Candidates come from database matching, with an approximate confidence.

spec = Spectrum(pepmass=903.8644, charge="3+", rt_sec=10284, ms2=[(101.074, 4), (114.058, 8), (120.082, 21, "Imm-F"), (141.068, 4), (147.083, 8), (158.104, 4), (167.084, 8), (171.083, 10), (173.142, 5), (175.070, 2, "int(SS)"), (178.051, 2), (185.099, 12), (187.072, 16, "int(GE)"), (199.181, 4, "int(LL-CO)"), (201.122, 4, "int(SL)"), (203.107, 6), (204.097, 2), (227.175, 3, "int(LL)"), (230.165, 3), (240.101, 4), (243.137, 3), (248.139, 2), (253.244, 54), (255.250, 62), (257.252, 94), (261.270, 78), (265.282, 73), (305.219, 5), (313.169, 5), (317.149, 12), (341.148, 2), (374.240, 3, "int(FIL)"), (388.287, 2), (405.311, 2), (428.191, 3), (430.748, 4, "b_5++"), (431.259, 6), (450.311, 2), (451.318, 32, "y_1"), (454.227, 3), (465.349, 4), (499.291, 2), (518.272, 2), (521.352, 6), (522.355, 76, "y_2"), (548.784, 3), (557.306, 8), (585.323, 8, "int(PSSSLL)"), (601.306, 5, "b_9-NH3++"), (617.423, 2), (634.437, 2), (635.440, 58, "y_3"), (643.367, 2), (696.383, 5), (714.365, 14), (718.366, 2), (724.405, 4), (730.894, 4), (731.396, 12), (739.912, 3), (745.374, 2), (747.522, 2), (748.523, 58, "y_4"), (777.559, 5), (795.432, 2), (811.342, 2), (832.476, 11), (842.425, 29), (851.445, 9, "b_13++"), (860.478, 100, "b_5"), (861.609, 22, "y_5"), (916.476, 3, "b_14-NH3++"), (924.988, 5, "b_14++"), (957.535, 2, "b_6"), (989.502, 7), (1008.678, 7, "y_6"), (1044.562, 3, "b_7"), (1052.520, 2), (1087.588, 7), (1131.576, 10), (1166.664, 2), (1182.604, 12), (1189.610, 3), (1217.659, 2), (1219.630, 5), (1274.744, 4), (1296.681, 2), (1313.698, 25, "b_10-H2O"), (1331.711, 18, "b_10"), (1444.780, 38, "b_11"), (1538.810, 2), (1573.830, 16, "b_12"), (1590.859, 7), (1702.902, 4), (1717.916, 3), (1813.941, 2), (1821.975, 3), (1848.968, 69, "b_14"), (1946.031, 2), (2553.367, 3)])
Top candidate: [+42.0106]-AGEQK[+304.2071]PSSSLLEQFILLAK[+304.2071]
Est. probability: 0.99
Mods: acetylation on the N-terminus, a TMTpro tag on K5 and a TMTpro tag on K19; Share of listed intensity explained: 47%; Bonds covered: 12 of 18; Source protein: COP9 signalosome complex subunit 7b isoform X1 (Cops7b, A0A9J7F7T2); Position in protein: 2-20; Species: Cricetulus griseus; Residues whose order the peaks leave open: A1-K5, S8-L10

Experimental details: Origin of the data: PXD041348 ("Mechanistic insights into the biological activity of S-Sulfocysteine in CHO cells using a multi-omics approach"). The material is from Cricetulus griseus. The proteins underwent trypsin digestion. Instrument | timsTOF Pro.